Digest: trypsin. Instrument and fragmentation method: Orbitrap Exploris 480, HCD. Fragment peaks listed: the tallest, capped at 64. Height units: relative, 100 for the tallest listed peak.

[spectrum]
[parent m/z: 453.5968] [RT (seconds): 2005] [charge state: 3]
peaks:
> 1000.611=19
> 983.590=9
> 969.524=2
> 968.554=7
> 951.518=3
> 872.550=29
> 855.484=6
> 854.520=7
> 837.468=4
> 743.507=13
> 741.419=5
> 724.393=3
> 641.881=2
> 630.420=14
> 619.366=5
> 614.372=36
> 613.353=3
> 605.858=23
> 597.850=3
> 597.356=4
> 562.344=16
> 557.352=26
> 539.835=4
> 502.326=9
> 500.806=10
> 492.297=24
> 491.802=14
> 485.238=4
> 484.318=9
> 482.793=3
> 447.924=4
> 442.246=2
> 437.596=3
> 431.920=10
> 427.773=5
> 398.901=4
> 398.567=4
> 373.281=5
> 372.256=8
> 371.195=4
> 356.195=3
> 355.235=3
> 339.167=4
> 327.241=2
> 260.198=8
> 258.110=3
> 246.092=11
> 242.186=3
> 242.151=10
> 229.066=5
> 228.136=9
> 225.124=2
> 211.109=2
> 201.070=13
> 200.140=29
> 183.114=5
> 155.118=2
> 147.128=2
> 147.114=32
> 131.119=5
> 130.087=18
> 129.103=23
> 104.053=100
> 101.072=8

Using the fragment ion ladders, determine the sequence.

Charge 3+ and m/z 453.5968 put the neutral mass of the precursor at 1357.769 Da.

y fragments, read from the C-terminus, starting with one water and one proton (19.018):
y1 147.114: +128.096 = K
y2 260.198: +113.084 = L/I
y3 373.281: +113.083 = L/I
y4 502.326: +129.045 = E
y5 630.420: +128.094 = K
y6 743.507: +113.087 = L/I
y7 872.550: +129.043 = E
y8 1000.611: +128.061 = Q
The last y ion falls 358.16 short of MH+, which corresponds to an open gap

Sequence with mass gaps: (358.16 Da)QELKELLK. Read L as L or I.

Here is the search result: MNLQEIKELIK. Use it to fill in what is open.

MNL accounts for the 358.16 gap (calc. 358.167).
Calculated mass 1357.764 Da; observed 1357.769 Da.

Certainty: very high, 99%
Interpreted peaks:
mz,ion
147.114,y1+
260.198,y2+
373.281,y3+
502.326,y4+
630.420,y5+
743.507,y6+
372.256,y6++
872.550,y7+
1000.611,y8+
500.806,y8++
557.352,y9++
614.372,y10++
246.092,b2+
129.103,y1-H2O+
130.087,y1-NH3+
242.186,y2-H2O+
484.318,y4-H2O+
427.773,y7-H2O++
983.590,y8-NH3+
491.802,y8-H2O++
492.297,y8-NH3++
605.858,y10-NH3++
229.066,b2-NH3+
485.238,b8-NH3++
447.924,p-NH3+++
200.140,int NL-CO
228.136,int NL
242.151,int LQ
258.110,int QE
356.195,int NLQ
371.195,int LQE
101.072,imm Q
104.053,imm M